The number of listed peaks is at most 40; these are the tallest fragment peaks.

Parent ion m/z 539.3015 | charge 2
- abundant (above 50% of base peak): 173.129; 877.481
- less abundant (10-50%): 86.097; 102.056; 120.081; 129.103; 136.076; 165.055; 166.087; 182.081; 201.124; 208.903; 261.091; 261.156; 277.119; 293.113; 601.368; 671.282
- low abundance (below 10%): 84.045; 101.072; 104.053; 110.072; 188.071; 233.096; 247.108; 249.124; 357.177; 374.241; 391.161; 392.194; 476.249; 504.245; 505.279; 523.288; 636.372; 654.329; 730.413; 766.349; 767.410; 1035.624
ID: TVFENLINK (firm)
Molecular formula: C49H80N12O15
Bond coverage: 5 of 8
Protein: Exportin-6 (XPO6, Q96QU8)
Position in protein: 66-74
Neutral mass: 1076.588 Da
Fragment assignments:
* 173.129 = a2
* 877.481 = y7
* 86.097 = immonium L/I
* 120.081 = immonium F
* 201.124 = b2
* 102.056 = immonium E
* 277.119 = FE internal
* 261.156 = y2
* 601.368 = y5
* 129.103 = y1-H2O
* 391.161 = FEN internal
* 374.241 = y3
* 504.245 = FENL internal
* 730.413 = y6
* 357.177 = ENL internal
* 249.124 = FE-CO internal
* 84.045 = immonium E-H2O

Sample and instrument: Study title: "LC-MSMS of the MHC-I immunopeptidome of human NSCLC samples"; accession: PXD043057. The specimen is from Homo sapiens. Sample preparation did not include digestion with a protease. Source instrument: orbitrap.